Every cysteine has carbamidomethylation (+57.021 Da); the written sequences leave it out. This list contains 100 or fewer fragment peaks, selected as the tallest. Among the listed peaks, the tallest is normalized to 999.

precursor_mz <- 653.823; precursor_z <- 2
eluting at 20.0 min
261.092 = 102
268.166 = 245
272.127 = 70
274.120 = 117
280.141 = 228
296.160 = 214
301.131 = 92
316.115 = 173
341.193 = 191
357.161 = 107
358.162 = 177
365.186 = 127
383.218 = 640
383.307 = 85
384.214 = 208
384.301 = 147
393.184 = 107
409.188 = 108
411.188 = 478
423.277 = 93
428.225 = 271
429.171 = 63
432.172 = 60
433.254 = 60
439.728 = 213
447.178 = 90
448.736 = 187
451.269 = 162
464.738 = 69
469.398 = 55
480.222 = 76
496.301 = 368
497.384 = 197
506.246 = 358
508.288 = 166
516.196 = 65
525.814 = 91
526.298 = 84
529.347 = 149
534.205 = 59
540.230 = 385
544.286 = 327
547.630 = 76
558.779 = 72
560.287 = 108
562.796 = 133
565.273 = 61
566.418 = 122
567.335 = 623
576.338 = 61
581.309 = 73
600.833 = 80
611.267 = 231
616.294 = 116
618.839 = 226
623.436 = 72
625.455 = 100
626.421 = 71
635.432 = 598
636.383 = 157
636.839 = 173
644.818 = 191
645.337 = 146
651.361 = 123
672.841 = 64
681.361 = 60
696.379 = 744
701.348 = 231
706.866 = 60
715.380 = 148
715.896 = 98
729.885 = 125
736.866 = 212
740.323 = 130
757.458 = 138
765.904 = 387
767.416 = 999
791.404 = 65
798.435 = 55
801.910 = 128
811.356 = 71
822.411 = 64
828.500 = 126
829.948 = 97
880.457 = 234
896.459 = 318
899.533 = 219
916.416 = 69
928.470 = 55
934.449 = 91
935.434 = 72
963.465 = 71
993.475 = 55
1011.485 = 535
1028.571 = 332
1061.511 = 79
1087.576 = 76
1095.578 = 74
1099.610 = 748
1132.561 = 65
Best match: [Gln->pyro-Glu]-QAIDEAEALHAR (very strong, 99%)
Mods: cyclisation to pyroglutamate on the N-terminus; Explained intensity: 42%; Organism: Myxococcus xanthus; Observed mass: 1305.631 Da; Residues whose order the peaks leave open: Q1-A2, H10-R12
Peak annotations: 268.166 = a3; 296.160 = b3; 316.115 = internal DEA; 358.162 = internal IDE; 383.218 = y3; 384.214 = y7(2+); 411.188 = b4; 439.728 = y8-H2O(2+); 448.736 = y8(2+); 496.301 = y4; 506.246 = y9(2+); 540.230 = b5; 562.796 = y10(2+); 567.335 = y5; 611.267 = b6; 644.818 = parent-H2O(2+); 696.379 = y6; 767.416 = y7; 811.356 = b8; 896.459 = y8; 993.475 = y9-H2O; 1011.485 = y9

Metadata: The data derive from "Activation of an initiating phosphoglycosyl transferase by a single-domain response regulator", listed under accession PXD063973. Taxonomy: Myxococcus xanthus DK 1622. Recorded for this sample: strain: DK1622 background; material: cells. Proteins were digested with trypsin. Which instrument and fragmentation? Orbitrap Exploris 480 and HCD.